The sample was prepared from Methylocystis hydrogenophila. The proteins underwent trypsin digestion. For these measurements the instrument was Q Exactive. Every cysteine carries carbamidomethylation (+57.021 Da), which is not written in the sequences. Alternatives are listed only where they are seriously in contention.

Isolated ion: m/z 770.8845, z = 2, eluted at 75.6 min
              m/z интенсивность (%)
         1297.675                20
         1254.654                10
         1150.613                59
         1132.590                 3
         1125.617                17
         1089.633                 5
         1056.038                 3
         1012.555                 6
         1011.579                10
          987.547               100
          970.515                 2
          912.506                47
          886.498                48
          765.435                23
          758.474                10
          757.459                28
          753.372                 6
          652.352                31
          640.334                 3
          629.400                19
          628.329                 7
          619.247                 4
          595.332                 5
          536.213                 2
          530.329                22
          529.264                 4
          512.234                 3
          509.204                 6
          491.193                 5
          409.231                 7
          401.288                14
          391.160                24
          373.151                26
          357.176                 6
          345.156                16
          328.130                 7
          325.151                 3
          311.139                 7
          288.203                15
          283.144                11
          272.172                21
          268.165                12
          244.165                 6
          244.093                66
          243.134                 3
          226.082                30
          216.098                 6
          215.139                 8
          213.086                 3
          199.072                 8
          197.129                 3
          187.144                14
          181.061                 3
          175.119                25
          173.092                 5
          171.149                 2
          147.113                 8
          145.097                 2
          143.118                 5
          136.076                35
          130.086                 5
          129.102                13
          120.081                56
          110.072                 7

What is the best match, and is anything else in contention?
ENFYTEQVEILR - firm

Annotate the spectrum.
{"y8": 987.547, "b2": 244.093, "y9": 1150.613, "imm F": 120.081, "y7": 886.498, "imm Y": 136.076, "b2-H2O": 226.082, "y6": 757.459, "b3-H2O": 373.151, "y1": 175.119, "b3": 391.160, "y4": 530.329, "y10": 1297.675, "y5": 629.400, "y2": 288.203, "y3": 401.288, "int FY-CO": 283.144, "int EI-CO": 215.139, "int FY": 311.139, "a2": 216.098, "int EQV": 357.176, "y10-H2O²⁺": 640.334, "y9-H2O": 1132.590, "int EI": 243.134, "y8-NH3": 970.515, "b4-H2O": 536.213}